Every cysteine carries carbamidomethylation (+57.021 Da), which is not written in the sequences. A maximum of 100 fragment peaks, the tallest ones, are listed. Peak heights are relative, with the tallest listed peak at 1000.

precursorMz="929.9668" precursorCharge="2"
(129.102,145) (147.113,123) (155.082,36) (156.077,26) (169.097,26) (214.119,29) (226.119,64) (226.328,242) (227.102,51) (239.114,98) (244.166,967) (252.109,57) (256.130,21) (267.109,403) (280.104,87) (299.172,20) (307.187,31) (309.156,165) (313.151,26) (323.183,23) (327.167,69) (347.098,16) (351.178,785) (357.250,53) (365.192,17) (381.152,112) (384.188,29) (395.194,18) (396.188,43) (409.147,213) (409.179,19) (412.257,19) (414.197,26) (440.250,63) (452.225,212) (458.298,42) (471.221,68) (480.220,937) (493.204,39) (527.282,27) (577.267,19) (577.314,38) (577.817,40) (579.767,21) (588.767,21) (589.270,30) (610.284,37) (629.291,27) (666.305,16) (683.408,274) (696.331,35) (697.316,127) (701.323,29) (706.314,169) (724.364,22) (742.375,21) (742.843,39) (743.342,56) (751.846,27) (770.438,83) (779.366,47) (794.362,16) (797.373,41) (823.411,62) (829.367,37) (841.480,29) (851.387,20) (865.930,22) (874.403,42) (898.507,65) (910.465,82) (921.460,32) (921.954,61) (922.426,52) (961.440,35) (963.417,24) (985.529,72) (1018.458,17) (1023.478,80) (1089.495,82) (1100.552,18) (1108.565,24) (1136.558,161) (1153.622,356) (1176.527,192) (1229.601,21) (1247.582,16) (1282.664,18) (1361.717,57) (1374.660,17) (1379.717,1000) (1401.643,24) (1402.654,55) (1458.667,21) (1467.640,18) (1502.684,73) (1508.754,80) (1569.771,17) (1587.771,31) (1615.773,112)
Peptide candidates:
1. VNHEPEPASGASPGATIPK (99%)
Mods: none | Error: -1.6 ppm | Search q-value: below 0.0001 | Protein: Myc box-dependent-interacting protein 1 (Bin1, O08839) | Residues: 313-331 | Organism: Rattus norvegicus | Stretches of unproven order: V1-N2, P7-A8, P13-A15
Identified fragments: y1-18 129.102, y1 147.113, internal PG 155.082, internal PA 169.097, b2 214.119, internal PGA 226.119, internal EP 227.102, internal HE-28 239.114, y2 244.166, internal NH 252.109, internal PAS 256.130, internal HE 267.109, internal PASG 313.151, a3 323.183, internal PGAT 327.167, b3 351.178, y3 357.250, internal NHE 381.152, internal PASGA 384.188, internal PEPA 395.194, internal PGATI 440.250, a4 452.225, y4 458.298, internal PASGAS 471.221, b4 480.220, internal HEPE 493.204, b5 577.267, y13^2+ 577.314, y13^2+ isotope 577.817, b12-18^2+ 579.767, b12^2+ 588.767, b12^2+ isotope 589.270, y7 683.408, b15^2+ 701.323, b6 706.314, b16-18^2+ 742.843, b16-18^2+ isotope 743.342, b16^2+ 751.846, y8 770.438, y17^2+ 823.411, y9 841.480, b8 874.403, y10 898.507, prec-17^2+ 921.460, prec-17^2+ isotope 921.954, b9 961.440, y11 985.529, b10 1018.458, b11 1089.495, y13 1153.622, b12 1176.527, y14 1282.664, y15-18 1361.717, y15 1379.717, b15 1401.643, b16 1502.684, y16 1508.754, a17 1587.771, b17 1615.773

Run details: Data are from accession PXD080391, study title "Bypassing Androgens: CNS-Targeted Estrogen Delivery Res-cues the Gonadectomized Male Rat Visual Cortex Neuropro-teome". Organism: Rattus norvegicus. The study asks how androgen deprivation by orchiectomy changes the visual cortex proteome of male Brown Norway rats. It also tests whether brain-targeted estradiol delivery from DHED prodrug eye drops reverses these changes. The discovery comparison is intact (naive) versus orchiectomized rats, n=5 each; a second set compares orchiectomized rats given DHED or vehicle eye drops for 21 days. Visual cortex homogenized in 8 M urea, reduced, alkylated, trypsin digested, C18 cleanup; nanoLC on PepMap Neo C18 with Orbitrap Exploris 480, positive mode, DDA (90 min gradient) and DIA (60 min, variable 8 m/z windows). Recorded for this sample: strain: Brown Norway; material: visual cortex. Protease used: trypsin. The measurements were made on Orbitrap Exploris 480.